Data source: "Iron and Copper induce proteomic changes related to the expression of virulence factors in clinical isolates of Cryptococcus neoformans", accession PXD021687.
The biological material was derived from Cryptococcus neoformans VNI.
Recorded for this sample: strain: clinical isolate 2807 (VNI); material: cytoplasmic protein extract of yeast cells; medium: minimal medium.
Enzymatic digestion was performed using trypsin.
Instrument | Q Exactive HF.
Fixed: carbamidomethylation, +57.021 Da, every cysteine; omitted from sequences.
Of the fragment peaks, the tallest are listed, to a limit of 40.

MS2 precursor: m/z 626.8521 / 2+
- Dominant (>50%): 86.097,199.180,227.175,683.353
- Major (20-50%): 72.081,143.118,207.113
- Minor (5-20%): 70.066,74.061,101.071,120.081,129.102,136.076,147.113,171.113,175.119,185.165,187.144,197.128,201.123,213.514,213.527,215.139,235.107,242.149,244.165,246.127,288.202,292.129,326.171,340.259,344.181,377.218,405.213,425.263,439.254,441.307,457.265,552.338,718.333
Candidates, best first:
1. ILLTEPPMNPK (almost certain, 99%)
PTMs: none | Calculated monoisotopic mass: 1251.6897 Da | Mass error: -0.0 ppm | Matched intensity: 64% | Bond coverage: 6 of 10 | Protein's organism: Cryptococcus neoformans | Observed mass: 1251.690 Da
Peak identities:
70.066  immonium P
74.061  immonium T
86.097  immonium L/I
129.102  y1-18
147.113  y1
187.144  internal LT-28
197.128  internal LT-18
199.180  a2
215.139  internal LT
227.175  b2
244.165  y2
326.171  internal LTE-18
340.259  b3
344.181  internal LTE
441.307  b4
457.265  internal LLTE
552.338  b5-18
683.353  y6